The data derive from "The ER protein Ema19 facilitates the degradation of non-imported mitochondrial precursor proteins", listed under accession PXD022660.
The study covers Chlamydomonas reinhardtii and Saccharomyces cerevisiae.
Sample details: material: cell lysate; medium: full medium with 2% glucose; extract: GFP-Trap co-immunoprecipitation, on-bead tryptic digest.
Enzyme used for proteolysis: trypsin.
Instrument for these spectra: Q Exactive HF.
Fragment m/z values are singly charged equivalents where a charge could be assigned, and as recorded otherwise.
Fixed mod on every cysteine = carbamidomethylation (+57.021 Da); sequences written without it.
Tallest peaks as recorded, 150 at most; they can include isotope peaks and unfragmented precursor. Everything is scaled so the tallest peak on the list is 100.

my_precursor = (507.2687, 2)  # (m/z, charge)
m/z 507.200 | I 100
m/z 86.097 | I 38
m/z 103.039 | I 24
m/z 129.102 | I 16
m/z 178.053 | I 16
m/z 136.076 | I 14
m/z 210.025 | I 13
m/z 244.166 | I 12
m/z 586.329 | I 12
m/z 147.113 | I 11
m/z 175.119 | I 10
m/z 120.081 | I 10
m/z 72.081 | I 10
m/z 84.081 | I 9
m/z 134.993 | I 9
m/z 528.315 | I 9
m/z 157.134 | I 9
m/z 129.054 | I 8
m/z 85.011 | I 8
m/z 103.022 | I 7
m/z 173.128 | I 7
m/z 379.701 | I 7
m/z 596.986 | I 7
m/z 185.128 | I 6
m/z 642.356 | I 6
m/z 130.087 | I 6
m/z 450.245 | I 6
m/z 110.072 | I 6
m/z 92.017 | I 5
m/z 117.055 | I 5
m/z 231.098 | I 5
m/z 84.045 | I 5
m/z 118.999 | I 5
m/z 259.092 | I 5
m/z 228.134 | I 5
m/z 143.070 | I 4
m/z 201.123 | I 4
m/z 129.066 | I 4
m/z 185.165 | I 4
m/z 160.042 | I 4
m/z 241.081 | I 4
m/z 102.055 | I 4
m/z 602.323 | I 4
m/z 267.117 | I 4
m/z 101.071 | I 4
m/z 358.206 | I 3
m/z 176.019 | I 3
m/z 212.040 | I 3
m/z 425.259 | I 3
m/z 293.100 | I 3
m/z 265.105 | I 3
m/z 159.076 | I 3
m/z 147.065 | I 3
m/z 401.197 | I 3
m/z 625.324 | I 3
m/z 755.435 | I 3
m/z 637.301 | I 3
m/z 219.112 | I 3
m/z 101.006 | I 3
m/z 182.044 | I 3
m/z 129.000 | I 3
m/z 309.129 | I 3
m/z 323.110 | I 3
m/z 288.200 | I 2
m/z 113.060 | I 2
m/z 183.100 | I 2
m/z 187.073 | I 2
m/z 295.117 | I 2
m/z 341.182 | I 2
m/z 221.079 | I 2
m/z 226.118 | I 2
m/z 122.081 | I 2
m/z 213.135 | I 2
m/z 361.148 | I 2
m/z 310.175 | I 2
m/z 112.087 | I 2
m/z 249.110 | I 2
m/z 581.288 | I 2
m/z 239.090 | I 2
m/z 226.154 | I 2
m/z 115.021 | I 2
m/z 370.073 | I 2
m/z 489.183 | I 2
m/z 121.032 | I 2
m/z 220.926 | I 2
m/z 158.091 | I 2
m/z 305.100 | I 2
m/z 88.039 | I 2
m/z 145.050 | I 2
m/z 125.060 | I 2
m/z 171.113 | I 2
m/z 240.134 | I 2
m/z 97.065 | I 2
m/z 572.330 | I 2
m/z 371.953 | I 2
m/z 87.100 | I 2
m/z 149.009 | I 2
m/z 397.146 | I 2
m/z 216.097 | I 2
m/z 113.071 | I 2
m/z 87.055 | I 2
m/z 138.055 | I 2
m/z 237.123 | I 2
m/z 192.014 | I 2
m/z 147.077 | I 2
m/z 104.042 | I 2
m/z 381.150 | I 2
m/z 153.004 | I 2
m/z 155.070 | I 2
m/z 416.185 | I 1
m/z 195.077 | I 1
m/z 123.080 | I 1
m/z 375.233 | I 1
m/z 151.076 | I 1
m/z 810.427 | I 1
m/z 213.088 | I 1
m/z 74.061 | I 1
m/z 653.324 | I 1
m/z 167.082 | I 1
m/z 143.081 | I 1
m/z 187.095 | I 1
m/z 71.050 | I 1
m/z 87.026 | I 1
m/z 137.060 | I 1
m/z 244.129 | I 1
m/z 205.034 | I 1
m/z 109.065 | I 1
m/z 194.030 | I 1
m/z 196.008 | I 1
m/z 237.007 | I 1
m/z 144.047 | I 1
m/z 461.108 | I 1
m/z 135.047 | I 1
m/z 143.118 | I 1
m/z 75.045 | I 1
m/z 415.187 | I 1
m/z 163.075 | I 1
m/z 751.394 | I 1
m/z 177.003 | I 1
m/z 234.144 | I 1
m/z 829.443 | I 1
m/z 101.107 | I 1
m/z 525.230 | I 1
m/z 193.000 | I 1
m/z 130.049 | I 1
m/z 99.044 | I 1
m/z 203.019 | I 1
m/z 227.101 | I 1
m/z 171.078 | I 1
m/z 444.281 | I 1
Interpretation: EELNGLNPK (99%)
Modifications: none
Formula: C43H72N12O16
Monoisotopic mass: 1012.5189 Da
Error: +3.9 ppm
Matched intensity: 23%
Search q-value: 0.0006
From protein: Nuclear segregation protein BFR1 (BFR1, P38934)
Organism: Saccharomyces cerevisiae
Neutral mass: 1012.523 Da
Residues the ladder does not order: G5-L6
Fragment assignments: E-H2O immonium (84.05) | K-NH3 immonium (84.08) | L/I immonium (86.10) | N immonium (87.06) | L/I immonium 13C (87.10) | K immonium (101.11) | a1 (102.06) | y1-H2O (129.10) | y1-NH3 (130.09) | y1 (147.11) | y2-H2O (226.15) | a2 (231.10) | b2-H2O (241.08) | y2 (244.17) | b2 (259.09) | y3-NH3 (341.18) | y3 (358.21) | b5-H2O (525.23) | y5 (528.32) | y6-NH3 (625.32) | y6 (642.36) | y7 (755.44)